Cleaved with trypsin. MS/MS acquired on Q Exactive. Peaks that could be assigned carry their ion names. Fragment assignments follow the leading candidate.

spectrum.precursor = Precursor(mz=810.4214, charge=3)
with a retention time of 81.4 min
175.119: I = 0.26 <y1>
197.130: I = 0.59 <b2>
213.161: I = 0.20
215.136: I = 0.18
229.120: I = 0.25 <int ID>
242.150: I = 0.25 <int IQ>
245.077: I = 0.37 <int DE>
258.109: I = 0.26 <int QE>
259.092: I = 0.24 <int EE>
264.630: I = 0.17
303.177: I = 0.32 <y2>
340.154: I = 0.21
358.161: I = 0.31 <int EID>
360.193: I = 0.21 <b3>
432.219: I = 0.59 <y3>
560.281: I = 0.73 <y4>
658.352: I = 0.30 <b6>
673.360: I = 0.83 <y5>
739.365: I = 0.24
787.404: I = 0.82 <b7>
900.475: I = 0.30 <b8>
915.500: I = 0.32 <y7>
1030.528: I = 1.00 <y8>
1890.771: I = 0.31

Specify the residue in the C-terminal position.
It is arginine (R).

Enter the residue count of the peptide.
20 amino acid residues.

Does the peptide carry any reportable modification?
No reportable modification.

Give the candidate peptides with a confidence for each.
VPYVAQEIQEEIDELLQEQR
Match probability: 0.90

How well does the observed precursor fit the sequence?
The theoretical m/z is 810.4113, which gives an error of +12.4 ppm.

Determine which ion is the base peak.
At m/z 1030.528: y8, corresponding to the last 8 residues (DELLQEQR), charge 1+.

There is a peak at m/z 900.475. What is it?
m/z 900.475 is identified as b8, representing the first 8 residues (VPYVAQEI), charge 1+.

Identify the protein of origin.
Amyloid beta precursor like protein 2 (Aplp2, Q06335), residues 494 to 513 (shared; other genes: 1).